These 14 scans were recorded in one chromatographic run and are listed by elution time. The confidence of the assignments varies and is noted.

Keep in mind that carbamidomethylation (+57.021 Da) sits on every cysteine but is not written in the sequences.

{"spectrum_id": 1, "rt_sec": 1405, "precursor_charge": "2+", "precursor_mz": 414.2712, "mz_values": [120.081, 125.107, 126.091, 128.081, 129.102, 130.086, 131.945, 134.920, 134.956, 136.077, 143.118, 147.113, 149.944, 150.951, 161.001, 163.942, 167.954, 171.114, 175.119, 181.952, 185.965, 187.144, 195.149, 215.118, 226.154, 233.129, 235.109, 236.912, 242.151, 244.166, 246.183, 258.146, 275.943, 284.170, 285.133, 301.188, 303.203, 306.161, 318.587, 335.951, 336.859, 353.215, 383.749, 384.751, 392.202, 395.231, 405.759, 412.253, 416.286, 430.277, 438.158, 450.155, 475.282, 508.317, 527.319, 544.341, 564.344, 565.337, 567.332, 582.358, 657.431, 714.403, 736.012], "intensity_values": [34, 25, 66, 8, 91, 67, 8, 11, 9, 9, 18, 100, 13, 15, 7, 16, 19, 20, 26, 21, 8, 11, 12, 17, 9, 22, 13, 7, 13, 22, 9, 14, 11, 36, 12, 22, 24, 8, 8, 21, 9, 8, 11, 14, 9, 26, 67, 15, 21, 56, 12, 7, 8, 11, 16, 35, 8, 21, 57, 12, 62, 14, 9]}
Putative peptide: [Acetyl]-KLQIGVK, 90%
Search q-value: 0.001
Source protein: Peptidyl-prolyl cis-trans isomerase FKBP2 (FKBP2, P26885)
Measured neutral mass: 826.528 Da
Ions assigned: {"147.113": "y1", "246.183": "y2", "303.203": "y3", "416.286": "y4", "544.341": "y5", "657.431": "y6", "171.114": "b1", "412.253": "b3", "582.358": "b5", "129.102": "y1-H2O", "130.086": "y1-NH3", "527.319": "y5-NH3", "395.231": "b3-NH3", "508.317": "b4-NH3", "564.344": "b5-H2O", "565.337": "b5-NH3", "143.118": "a1", "405.759": "prec-NH3²⁺"}

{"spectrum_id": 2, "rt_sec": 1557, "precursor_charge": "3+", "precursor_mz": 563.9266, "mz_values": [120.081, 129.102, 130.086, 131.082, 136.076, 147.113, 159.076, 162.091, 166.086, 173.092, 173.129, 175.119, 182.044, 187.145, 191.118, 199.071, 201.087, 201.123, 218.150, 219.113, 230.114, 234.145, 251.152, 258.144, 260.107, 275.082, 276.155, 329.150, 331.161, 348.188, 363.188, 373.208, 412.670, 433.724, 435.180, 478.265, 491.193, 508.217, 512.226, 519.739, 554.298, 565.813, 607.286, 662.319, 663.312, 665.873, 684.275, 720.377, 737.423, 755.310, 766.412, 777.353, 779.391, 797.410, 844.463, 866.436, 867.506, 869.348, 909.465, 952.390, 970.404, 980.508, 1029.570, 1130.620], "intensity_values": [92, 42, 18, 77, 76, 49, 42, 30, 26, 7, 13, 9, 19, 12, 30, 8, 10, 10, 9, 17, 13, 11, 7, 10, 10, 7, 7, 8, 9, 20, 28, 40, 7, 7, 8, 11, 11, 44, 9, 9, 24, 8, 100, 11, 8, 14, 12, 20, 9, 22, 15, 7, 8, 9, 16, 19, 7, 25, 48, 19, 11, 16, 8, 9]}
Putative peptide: [Acetyl]-FNAHGDANTIVCNSK, 75%; alternatively none of these, 25%
Measured neutral mass: 1688.758 Da
Ions assigned: {"147.113": "y1", "234.145": "y2", "348.188": "y3", "508.217": "y4", "607.286": "y5", "720.377": "y6", "512.226": "b4", "684.275": "b6", "755.310": "b7", "869.348": "b8", "435.180": "b8²⁺", "970.404": "b9", "129.102": "y1-H2O", "130.086": "y1-NH3", "331.161": "y3-NH3", "166.086": "y3-NH3²⁺", "491.193": "y4-NH3", "952.390": "b9-H2O", "162.091": "a1", "260.107": "internal VC", "275.082": "internal CN", "120.081": "immonium F"}

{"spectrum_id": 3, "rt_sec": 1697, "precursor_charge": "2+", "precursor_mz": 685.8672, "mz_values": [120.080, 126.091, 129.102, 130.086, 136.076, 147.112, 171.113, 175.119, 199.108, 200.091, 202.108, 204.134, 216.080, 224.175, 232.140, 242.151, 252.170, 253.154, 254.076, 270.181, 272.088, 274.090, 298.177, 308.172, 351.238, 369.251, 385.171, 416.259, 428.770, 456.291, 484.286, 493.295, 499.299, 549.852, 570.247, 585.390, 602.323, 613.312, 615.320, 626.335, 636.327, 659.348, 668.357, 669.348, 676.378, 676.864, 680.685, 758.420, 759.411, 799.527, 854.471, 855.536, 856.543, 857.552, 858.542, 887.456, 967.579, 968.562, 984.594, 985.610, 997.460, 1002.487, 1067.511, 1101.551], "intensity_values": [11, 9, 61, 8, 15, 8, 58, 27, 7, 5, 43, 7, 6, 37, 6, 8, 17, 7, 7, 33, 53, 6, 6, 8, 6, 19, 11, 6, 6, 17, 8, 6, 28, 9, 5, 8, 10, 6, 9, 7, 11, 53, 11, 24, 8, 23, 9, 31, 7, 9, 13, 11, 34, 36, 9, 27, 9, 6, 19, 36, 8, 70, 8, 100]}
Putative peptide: [Acetyl]-VKVDEVGGEALGR, 80%; alternatively none of these, 20%
Measured neutral mass: 1369.720 Da
Ions assigned: {"175.119": "y1", "232.140": "y2", "416.259": "y4", "602.323": "y6", "659.348": "y7", "758.420": "y8", "887.456": "y9", "1002.487": "y10", "1101.551": "y11", "615.320": "y12²⁺", "270.181": "b2", "369.251": "b3", "484.286": "b4", "613.312": "b5", "252.170": "b2-H2O", "253.154": "b2-NH3", "351.238": "b3-H2O", "676.864": "prec-H2O²⁺", "242.151": "internal ALG"}

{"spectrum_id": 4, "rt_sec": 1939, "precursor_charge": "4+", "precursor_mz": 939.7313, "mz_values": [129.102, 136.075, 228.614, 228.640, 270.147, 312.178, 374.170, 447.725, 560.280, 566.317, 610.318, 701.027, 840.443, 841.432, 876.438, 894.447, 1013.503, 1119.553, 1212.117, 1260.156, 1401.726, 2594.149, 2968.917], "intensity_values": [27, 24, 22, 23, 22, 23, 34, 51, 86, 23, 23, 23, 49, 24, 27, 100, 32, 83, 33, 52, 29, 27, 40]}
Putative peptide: IRWWIEENGGNGNISVDDLIALLDLAEHASSAFK as its M+2 isotope, 55%; alternatively none of these, 45%
Measured neutral mass: 3754.896 Da (M+2 peak)
Ions assigned: {"270.147": "y5²⁺", "610.318": "y6", "876.438": "y8", "1401.726": "y13", "228.640": "b3²⁺", "1013.503": "b7", "129.102": "y1-H2O"}

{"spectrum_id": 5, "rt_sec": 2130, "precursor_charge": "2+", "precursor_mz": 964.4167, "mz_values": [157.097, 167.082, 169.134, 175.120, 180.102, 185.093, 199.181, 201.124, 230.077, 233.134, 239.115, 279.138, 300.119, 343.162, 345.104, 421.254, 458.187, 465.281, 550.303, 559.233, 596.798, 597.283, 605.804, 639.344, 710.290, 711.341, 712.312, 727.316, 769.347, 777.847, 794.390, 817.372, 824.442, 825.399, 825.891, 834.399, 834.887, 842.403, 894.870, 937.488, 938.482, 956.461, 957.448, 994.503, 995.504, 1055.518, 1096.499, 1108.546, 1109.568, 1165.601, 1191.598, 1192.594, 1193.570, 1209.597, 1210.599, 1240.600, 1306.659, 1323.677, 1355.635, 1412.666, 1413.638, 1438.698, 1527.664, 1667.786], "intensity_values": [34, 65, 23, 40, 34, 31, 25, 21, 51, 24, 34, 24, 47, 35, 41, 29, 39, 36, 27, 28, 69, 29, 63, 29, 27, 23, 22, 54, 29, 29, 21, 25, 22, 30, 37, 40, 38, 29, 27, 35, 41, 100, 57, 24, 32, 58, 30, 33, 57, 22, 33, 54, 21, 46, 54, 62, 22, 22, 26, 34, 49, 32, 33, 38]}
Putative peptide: [Acetyl]-AADTDGDGQVNYEEFVR, 85%; alternatively none of these, 15%
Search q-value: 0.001
Source protein: Calmodulin-like protein 3 (CALML3, P27482)
Measured neutral mass: 1926.819 Da
Ions assigned: {"175.120": "y1", "421.254": "y3", "550.303": "y4", "842.403": "y6", "956.461": "y7", "1055.518": "y8", "1240.600": "y10", "1355.635": "y11", "1412.666": "y12", "1527.664": "y13", "185.093": "b2", "300.119": "b3", "167.082": "b2-H2O", "157.097": "a2", "230.077": "internal GDG", "345.104": "internal DGDG"}

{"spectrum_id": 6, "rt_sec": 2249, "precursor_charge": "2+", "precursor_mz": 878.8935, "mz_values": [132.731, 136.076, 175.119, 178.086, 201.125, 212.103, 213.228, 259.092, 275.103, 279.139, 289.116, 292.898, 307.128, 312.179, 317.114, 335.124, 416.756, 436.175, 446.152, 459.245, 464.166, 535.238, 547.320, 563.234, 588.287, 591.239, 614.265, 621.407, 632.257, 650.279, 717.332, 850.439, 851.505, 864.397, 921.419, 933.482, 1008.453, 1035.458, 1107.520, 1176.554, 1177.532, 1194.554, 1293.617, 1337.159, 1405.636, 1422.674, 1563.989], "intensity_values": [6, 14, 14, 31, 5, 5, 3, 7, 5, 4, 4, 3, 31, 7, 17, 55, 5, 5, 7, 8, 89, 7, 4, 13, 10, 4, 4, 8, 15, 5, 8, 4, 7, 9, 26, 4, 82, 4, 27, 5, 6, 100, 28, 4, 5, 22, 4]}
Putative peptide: [Acetyl]-YEEVSVSGFEEFHR, 85%; alternatively none of these, 15%
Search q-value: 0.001
Source protein: Thioredoxin domain-containing protein 17 (TXNDC17, Q9BRA2)
Measured neutral mass: 1755.772 Da
Ions assigned: {"175.119": "y1", "312.179": "y2", "459.245": "y3", "588.287": "y4", "717.332": "y5", "864.397": "y6", "921.419": "y7", "1008.453": "y8", "1107.520": "y9", "1194.554": "y10", "1293.617": "y11", "1422.674": "y12", "335.124": "b2", "464.166": "b3", "563.234": "b4", "1176.554": "y10-H2O", "1177.532": "y10-NH3", "1405.636": "y12-NH3", "317.114": "b2-H2O", "446.152": "b3-H2O", "632.257": "b5-H2O", "178.086": "a1", "307.128": "a2", "436.175": "a3", "535.238": "a4", "259.092": "internal EE", "136.076": "immonium Y"}

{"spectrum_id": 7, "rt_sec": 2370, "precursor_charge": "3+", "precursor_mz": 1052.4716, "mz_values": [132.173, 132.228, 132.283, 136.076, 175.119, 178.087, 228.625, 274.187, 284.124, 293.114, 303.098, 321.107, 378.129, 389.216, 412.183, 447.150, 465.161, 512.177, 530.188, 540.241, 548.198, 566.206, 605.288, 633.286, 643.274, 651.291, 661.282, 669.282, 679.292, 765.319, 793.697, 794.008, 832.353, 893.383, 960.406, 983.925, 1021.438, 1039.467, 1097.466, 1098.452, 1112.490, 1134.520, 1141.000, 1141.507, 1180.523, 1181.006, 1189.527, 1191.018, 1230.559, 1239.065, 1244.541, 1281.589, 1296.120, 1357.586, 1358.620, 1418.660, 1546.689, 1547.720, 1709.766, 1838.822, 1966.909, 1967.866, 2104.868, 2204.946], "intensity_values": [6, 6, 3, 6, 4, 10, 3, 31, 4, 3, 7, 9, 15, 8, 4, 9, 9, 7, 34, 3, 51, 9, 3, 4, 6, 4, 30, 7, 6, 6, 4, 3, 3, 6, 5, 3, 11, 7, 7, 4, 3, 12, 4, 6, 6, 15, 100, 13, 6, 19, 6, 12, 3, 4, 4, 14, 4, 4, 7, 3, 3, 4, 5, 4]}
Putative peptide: [Acetyl]-YDGSTIVPGEQGAEYQHFIQQCTDDVR, 90%
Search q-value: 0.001
Source protein: Coactosin-like protein (COTL1, Q14019)
Measured neutral mass: 3154.393 Da
Ions assigned: {"175.119": "y1", "274.187": "y2", "389.216": "y3", "605.288": "y5", "765.319": "y6", "893.383": "y7", "1021.438": "y8", "1134.520": "y9", "1281.589": "y10", "1418.660": "y11", "1546.689": "y12", "1709.766": "y13", "1838.822": "y14", "1112.490": "y18²⁺", "1141.000": "y19²⁺", "1239.065": "y21²⁺", "321.107": "b2", "378.129": "b3", "465.161": "b4", "566.206": "b5", "679.292": "b6", "1189.527": "b11", "1039.467": "y17-NH3²⁺", "1180.523": "y20-H2O²⁺", "1181.006": "y20-NH3²⁺", "1230.559": "y21-NH3²⁺", "303.098": "b2-H2O", "447.150": "b4-H2O", "548.198": "b5-H2O", "661.282": "b6-H2O", "178.087": "a1", "293.114": "a2", "284.124": "internal PGE", "412.183": "internal PGEQ", "540.241": "internal PGEQGA", "136.076": "immonium Y", "1141.507": "y19²⁺ isotope"}

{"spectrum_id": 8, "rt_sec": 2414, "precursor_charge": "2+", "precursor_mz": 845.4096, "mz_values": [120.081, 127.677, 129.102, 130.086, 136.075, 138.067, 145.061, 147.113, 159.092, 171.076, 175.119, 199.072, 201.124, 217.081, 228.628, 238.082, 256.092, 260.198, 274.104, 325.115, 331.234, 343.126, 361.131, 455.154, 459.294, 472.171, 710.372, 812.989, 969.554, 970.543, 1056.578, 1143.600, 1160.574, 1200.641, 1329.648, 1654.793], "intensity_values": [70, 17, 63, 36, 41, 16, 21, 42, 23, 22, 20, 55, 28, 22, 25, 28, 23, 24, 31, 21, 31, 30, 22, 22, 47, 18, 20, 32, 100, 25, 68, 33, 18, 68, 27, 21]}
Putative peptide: [Acetyl]-SSGSEGSSPNWLQALK, 85%; alternatively none of these, 15%
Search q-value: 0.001
Source protein: 182 kDa tankyrase-1-binding protein (TNKS1BP1, Q9C0C2)
Measured neutral mass: 1688.805 Da
Ions assigned: {"147.113": "y1", "260.198": "y2", "331.234": "y3", "459.294": "y4", "969.554": "y8", "1056.578": "y9", "1200.641": "y11", "217.081": "b2", "274.104": "b3", "129.102": "y1-H2O", "130.086": "y1-NH3", "199.072": "b2-H2O", "256.092": "b3-H2O", "343.126": "b4-H2O", "472.171": "b5-H2O", "145.061": "internal SG", "159.092": "immonium W"}

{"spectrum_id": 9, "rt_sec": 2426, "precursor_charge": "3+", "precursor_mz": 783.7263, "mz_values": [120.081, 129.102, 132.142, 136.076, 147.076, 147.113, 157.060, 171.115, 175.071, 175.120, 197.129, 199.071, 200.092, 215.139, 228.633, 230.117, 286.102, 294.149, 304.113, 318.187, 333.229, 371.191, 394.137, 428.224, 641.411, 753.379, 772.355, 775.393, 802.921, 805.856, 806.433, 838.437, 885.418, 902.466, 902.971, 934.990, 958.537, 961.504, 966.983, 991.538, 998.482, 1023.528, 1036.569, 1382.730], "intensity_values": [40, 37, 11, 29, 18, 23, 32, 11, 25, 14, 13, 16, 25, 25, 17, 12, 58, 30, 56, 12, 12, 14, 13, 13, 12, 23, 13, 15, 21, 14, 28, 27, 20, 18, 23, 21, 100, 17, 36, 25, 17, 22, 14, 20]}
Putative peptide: SSEIEQAVQSLDRN[Deamidated]GVDLLM[Oxidation]K, 85%; alternatively none of these, 15%
Source protein: Actin-related protein 2/3 complex subunit 5-like protein (ARPC5L, Q9BPX5)
Measured neutral mass: 2348.157 Da
Ions assigned: {"147.113": "y1", "294.149": "y2", "753.379": "y13²⁺", "802.921": "y14²⁺", "838.437": "y15²⁺", "902.466": "y16²⁺", "966.983": "y17²⁺", "1023.528": "y18²⁺", "175.071": "b2", "304.113": "b3", "129.102": "y1-H2O", "806.433": "y15-CH4SO²⁺", "934.990": "y17-CH4SO²⁺", "157.060": "b2-H2O", "286.102": "b3-H2O", "147.076": "a2", "371.191": "internal IEQ", "428.224": "internal RN[Deamidated]GV", "902.971": "y16²⁺ isotope"}

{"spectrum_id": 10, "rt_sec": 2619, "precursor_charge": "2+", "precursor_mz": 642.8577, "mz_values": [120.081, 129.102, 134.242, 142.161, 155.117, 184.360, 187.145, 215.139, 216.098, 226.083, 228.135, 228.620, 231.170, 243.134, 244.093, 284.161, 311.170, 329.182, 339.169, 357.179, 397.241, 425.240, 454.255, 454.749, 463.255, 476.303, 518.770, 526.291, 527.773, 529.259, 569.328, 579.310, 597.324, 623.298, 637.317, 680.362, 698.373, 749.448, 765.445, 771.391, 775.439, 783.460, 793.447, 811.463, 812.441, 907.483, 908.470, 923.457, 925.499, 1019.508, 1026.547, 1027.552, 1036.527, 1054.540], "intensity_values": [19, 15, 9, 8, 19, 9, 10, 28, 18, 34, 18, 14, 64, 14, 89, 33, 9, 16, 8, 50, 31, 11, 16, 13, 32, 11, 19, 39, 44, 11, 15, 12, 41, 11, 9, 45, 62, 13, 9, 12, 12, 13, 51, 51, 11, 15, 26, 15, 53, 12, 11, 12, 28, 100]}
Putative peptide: [Delta:H(2)C(2)]-EKLEATINELV, 80%; alternatively none of these, 20%
Measured neutral mass: 1283.701 Da
Ions assigned: {"231.170": "y2", "284.161": "b2", "397.241": "b3", "526.291": "b4", "597.324": "b5", "698.373": "b6", "811.463": "b7", "925.499": "b8", "463.255": "b8²⁺", "1054.540": "b9", "527.773": "b9²⁺", "569.328": "y5-H2O", "579.310": "b5-H2O", "680.362": "b6-H2O", "793.447": "b7-H2O", "907.483": "b8-H2O", "908.470": "b8-NH3", "454.255": "b8-H2O²⁺", "1036.527": "b9-H2O", "518.770": "b9-H2O²⁺", "783.460": "a7", "1026.547": "a9", "187.145": "internal TI-CO", "215.139": "internal TI", "216.098": "internal NE-CO", "226.083": "internal NE-H2O", "228.135": "internal IN", "243.134": "internal LE", "244.093": "internal NE", "311.170": "internal TIN-H2O", "329.182": "internal TIN", "339.169": "internal INE-H2O", "357.179": "internal INE", "1027.552": "a9 isotope"}

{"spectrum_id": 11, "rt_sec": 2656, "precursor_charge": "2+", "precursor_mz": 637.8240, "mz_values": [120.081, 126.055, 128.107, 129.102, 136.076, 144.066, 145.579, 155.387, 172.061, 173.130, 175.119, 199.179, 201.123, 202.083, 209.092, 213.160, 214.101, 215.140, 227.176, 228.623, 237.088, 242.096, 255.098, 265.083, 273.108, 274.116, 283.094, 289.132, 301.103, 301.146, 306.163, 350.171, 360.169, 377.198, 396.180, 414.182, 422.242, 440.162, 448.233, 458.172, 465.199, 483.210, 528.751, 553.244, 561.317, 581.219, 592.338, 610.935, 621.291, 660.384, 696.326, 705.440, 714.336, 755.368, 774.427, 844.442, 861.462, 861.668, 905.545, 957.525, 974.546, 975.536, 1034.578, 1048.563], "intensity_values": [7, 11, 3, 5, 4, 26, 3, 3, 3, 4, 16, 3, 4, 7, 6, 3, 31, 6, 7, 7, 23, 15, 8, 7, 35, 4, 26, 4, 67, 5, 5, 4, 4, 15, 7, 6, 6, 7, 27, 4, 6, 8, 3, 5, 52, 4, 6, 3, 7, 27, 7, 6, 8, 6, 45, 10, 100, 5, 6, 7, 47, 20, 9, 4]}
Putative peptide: [Acetyl]-EELSNVLAAMR, 85%; alternatively none of these, 15%
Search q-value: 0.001
Source protein: Large ribosomal subunit protein eL36 (RPL36, Q9Y3U8)
Measured neutral mass: 1273.633 Da
Ions assigned: {"175.119": "y1", "306.163": "y2", "377.198": "y3", "448.233": "y4", "561.317": "y5", "660.384": "y6", "774.427": "y7", "861.462": "y8", "974.546": "y9", "172.061": "b1", "301.103": "b2", "414.182": "b3", "714.336": "b6", "289.132": "y2-NH3", "360.169": "y3-NH3", "844.442": "y8-NH3", "957.525": "y9-NH3", "283.094": "b2-H2O", "396.180": "b3-H2O", "483.210": "b4-H2O", "696.326": "b6-H2O", "144.066": "a1", "273.108": "a2", "173.130": "internal LS-CO", "201.123": "internal LS", "202.083": "internal SN", "213.160": "internal VL"}

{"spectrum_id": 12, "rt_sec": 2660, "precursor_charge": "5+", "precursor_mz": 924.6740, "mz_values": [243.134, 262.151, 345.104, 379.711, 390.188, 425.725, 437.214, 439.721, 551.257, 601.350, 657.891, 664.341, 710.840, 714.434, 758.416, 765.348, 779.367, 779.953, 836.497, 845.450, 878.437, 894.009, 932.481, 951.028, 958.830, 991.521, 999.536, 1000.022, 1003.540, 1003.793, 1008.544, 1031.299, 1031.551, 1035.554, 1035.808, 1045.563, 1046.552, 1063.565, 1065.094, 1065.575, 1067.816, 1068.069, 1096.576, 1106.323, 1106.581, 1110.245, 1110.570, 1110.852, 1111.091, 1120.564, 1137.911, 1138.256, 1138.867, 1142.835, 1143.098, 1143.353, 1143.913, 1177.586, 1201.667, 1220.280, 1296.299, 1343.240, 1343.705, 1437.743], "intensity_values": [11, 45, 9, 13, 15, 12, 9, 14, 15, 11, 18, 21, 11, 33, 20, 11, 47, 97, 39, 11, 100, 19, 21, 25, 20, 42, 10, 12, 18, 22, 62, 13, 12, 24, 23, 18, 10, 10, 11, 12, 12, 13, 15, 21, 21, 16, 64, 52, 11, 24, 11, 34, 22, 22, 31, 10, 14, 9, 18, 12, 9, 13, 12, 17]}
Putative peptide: no reliable match
Measured neutral mass: 4618.334 Da

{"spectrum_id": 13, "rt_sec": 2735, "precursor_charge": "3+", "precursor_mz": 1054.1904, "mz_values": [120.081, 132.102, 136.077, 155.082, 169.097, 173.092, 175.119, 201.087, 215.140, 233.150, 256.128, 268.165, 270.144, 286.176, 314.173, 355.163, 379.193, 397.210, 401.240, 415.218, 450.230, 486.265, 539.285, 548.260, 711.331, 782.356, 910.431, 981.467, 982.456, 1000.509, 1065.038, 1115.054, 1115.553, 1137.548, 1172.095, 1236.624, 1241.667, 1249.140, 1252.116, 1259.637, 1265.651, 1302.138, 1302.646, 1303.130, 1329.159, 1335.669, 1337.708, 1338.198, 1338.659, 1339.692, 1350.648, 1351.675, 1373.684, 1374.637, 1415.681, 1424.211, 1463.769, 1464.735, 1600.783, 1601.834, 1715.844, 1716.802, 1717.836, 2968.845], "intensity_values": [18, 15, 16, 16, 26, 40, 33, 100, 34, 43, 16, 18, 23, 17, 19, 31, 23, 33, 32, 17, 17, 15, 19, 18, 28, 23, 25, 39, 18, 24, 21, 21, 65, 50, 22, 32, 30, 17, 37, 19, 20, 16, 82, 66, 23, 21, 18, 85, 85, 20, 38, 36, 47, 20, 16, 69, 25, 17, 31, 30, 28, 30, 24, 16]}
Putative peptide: EAITAATCLTEALVDHLN[Deamidated]VGVAQAYMNQR, 25%; alternatively none of these, 75%
Measured neutral mass: 3159.549 Da
Ions assigned: {"175.119": "y1", "548.260": "y4", "711.331": "y5", "782.356": "y6", "910.431": "y7", "981.467": "y8", "1137.548": "y10", "1236.624": "y11", "1351.675": "y12", "1464.735": "y13", "1716.802": "y15", "1000.509": "y18²⁺", "1065.038": "y19²⁺", "1115.553": "y20²⁺", "1172.095": "y21²⁺", "1252.116": "y22²⁺", "1302.646": "y23²⁺", "1373.684": "y25²⁺", "1424.211": "y26²⁺", "201.087": "b2", "314.173": "b3", "415.218": "b4", "486.265": "b5", "1329.159": "y24-H2O²⁺", "1415.681": "y26-NH3²⁺", "397.210": "b4-H2O", "539.285": "b6-H2O", "173.092": "a2", "286.176": "a3", "215.140": "internal IT", "136.077": "immonium Y"}

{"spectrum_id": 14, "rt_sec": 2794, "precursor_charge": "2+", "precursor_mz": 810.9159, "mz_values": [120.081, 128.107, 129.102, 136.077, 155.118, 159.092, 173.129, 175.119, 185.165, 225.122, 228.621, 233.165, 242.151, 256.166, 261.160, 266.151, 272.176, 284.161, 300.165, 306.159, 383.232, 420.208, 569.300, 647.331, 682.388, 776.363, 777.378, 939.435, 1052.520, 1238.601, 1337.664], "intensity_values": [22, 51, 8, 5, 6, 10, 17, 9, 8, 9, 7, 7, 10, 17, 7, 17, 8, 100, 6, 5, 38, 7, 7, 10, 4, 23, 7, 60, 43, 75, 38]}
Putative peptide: [Acetyl]-IQVWLYEQVNMR, 85%; alternatively none of these, 15%
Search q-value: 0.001
Source protein: Small nuclear ribonucleoprotein E (SNRPE, P62304)
Measured neutral mass: 1619.817 Da
Ions assigned: {"175.119": "y1", "306.159": "y2", "420.208": "y3", "647.331": "y5", "776.363": "y6", "939.435": "y7", "1052.520": "y8", "1238.601": "y9", "1337.664": "y10", "284.161": "b2", "383.232": "b3", "569.300": "b4", "682.388": "b5", "266.151": "b2-H2O", "128.107": "a1", "256.166": "a2", "136.077": "immonium Y", "159.092": "immonium W"}

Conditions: The sample comes from Homo sapiens. Experimental condition: strain: A431; treatment: BH3-mimetic cocktail (ABT-737 plus S63845); dose: 2.5 µM ABT-737, 0.5 µM S63845. The proteins were cleaved with trypsin. Mass spectrometer: Orbitrap Eclipse. Fragmentation method: HCD.